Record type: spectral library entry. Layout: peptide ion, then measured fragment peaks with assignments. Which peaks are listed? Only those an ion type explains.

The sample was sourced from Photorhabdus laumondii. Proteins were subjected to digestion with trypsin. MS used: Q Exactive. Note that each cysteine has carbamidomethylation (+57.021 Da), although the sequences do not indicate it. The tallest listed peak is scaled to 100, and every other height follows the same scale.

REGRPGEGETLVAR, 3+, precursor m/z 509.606
112.087 7 imm(R-17)
157.109 8 y1-18
158.093 11 y1-17
175.119 58 y1
229.129 17 y2-17
246.157 10 y2
250.140 25 b4^2
286.151 7 b2
345.225 16 y3
391.699 16 b7^2
411.698 5 b8-17^2
458.309 12 y4
482.243 31 b4-17
484.728 10 b9^2
503.604 17 precursor-18^3
503.931 100 precursor-17^3
514.770 6 y10^2
535.255 18 b10^2
559.357 26 y5
591.797 44 b11^2
621.333 17 y12^2
636.322 8 b6-17
641.334 48 b12^2
676.850 45 b13^2
685.856 36 y13^2
688.398 9 y6
745.422 25 y7
765.365 8 b7-17
822.382 7 b8-17
874.461 5 y8
1028.533 17 y10
Confidence: almost certain, 99%

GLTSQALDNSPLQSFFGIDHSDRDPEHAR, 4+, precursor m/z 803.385
230.077 9 int. DN
254.150 9 b3-18
272.160 22 b3
286.140 10 int. GID
287.136 12 int. SQA
317.145 9 int. TSQ
339.203 19 int. PLQ
341.182 14 b4-18
383.217 9 y3
388.184 7 int. TSQA
540.279 11 b6-18
558.289 14 b6
609.311 85 y5
610.287 48 y10^2
629.289 7 y16^3
667.794 12 y11^2
671.376 7 b7
724.336 11 y6
742.023 37 y19^3
752.848 47 y13^2
771.034 13 y20^3
826.382 65 y14^2
847.391 8 y22^3
880.435 11 y7
885.088 8 y23^3
899.918 38 y15^2
934.429 9 y16-18^2
943.432 100 y16^2
969.463 12 b10-18
987.474 11 b10
998.460 10 y17-18^2
998.952 30 y17-17^2
1007.463 57 y17^2
1064.008 19 y18^2
1104.026 14 y19-17^2
1112.532 85 y19^2
1156.047 15 y20^2
1213.076 11 y21^2
1219.561 9 y10
1270.593 16 y22^2
Confidence: almost certain, 99%

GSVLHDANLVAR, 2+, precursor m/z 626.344
110.072 71 imm(H)
175.119 19 y1
187.072 7 int. DA
226.119 74 b3-18
244.130 42 b3
246.156 8 y2
251.151 13 int. LH
253.093 11 int. HD
357.214 6 b4
448.241 100 y8^2
466.277 15 a5
494.273 14 b5
504.783 33 y9^2
554.319 10 y10^2
572.353 9 y5
609.297 7 b6
617.339 23 precursor-18^2
643.390 41 y6
758.416 91 y7
895.475 94 y8
1008.560 22 y9
Confidence: almost certain, 99%

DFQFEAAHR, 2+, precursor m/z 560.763
84.045 21 imm(E-18)
88.040 4 a1
101.072 59 imm(Q)
102.056 6 imm(E)
110.072 4 imm(H)
112.087 2 imm(R-17)
120.081 25 imm(F)
175.119 26 y1
235.108 100 a2
245.093 3 b2-18
248.140 5 int. FQ-28
263.103 28 b2
276.134 9 int. FQ
295.151 2 y2-17
312.178 11 y2
365.686 2 y6^2
373.150 4 b3-18
383.215 15 y3
391.161 21 b3
420.709 24 y7-18^2
421.203 31 y7-17^2
429.714 5 y7^2
437.225 2 y4-17
454.252 35 y4
503.249 4 y8^2
538.230 3 b4
552.247 3 precursor-17^2
565.285 4 y5-18
566.272 2 y5-17
583.295 45 y5
667.277 2 b5
712.351 2 y6-18
713.338 3 y6-17
730.363 86 y6
840.415 4 y7-18
841.397 17 y7-17
858.422 31 y7
Confidence: almost certain, 99%

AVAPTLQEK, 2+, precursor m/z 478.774
70.066 30 imm(P)
72.082 38 imm(V)
74.061 4 imm(T)
84.045 3 imm(E-18)
84.082 9 imm(K-17)
86.097 23 imm(L/I)
101.071 2 imm(Q)
102.056 3 imm(E)
129.103 12 y1-18
130.087 4 y1-17
141.103 9 int. AP-28
143.118 93 a2
147.113 6 y1
169.097 7 int. AP
171.113 100 b2
181.097 2 int. PT-18
187.145 2 int. TL-28
197.129 7 int. TL-18
199.108 4 int. PT
215.139 4 int. TL
242.150 16 b3
258.145 2 y2-18
270.145 2 int. APT
276.156 3 y2
294.182 2 int. PTL-18
300.671 2 y5-18^2
312.191 2 int. PTL
358.203 61 y6^2
384.716 2 y7-18^2
386.205 4 y3-18
387.187 4 y3-17
393.722 9 y7^2
404.214 6 y3
440.251 5 b5
472.247 2 int. TLQE
517.299 10 y4
569.294 4 int. PTLQE
618.346 18 y5
697.389 3 y6-18
698.383 2 y6-18 isotope
715.399 46 y6
768.428 2 y7-18
786.436 32 y7
Confidence: almost certain, 99%